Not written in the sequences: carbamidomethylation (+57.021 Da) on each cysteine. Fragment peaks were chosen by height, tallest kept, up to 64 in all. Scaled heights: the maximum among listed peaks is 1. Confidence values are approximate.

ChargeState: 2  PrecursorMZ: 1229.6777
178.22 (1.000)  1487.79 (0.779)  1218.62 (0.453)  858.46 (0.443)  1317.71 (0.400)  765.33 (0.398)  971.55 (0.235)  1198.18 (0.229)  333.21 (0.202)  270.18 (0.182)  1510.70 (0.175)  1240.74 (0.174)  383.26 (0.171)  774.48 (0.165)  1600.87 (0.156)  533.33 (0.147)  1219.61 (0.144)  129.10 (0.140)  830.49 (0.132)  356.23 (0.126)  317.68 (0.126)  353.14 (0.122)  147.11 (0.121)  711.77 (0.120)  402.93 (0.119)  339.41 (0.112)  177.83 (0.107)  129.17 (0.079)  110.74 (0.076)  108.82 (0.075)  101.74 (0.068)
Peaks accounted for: 147.11 is y1 +K; 333.21 is y3 +SV; 533.33 is y5 +SL; 774.48 is y7 +LQ; 1218.62 is y11; 1317.71 is y12 +V; 1487.79 is y14 +GL; 1600.87 is y15 +I; 356.23 is b3 +VKQ; 858.46 is b7; 971.55 is b8 +I; 1240.74 is b11 +GLV; 129.10 is y1-H2O; 270.18 is int. GLV; 383.26 is int. IGLV; 1219.61 is y11 13C
Peptide: VKQM[+15.9949]IEIIGLVAEEDLQSLSVK, 0.90
Modified residues: oxidation on M4 | Molecular formula: C108H188N26O36S | Theoretical neutral mass: 2457.3400 Da | Error: +0.3 ppm | Neutral mass: 2457.341 Da

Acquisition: Spectra from Orbitrap Fusion ETD, fragmentation method HCD. Material: synthetic peptides.